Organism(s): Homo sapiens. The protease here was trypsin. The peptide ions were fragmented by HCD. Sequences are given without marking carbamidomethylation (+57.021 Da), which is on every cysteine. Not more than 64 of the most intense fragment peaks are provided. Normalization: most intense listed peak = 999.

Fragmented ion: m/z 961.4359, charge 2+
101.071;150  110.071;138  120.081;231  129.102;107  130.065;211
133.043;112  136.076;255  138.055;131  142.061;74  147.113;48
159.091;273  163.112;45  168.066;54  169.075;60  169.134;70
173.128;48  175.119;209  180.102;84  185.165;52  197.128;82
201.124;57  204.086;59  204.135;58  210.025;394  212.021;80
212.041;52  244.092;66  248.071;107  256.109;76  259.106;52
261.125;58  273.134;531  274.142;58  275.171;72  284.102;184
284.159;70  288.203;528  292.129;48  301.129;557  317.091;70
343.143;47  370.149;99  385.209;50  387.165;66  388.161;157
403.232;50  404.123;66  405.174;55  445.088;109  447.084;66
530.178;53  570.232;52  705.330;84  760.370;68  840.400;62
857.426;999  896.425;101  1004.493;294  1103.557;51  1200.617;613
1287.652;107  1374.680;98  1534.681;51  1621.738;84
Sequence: NWSCSSPVFPGNWDLR
Match probability: 0.99
Formula: C86H120N24O25S
Precursor error: -0.2 ppm
Explained intensity: 63%
Bond coverage: 12 of 15
From protein: Interferon lambda-1 (IFNL1, Q8IU54)
Order taken from the database: N1-W2, G11-W13
Annotated peaks: 120.081 -> imm(F); 133.043 -> imm(C(cam)); 159.091 -> imm(W); 169.134 -> int(PV-CO); 175.119 -> y1; 197.128 -> int(PV); 248.071 -> int(SC); 273.134 -> a2; 284.102 -> b2-NH3; 284.159 -> int(SPV); 288.203 -> y2; 301.129 -> b2; 370.149 -> b3-H2O; 388.161 -> b3; 403.232 -> y3; 530.178 -> b4-H2O; 570.232 -> int(PGNWD); 760.370 -> y6; 840.400 -> y7-NH3; 857.426 -> y7; 1004.493 -> y8; 1103.557 -> y9; 1200.617 -> y10; 1287.652 -> y11; 1374.680 -> y12; 1621.738 -> y14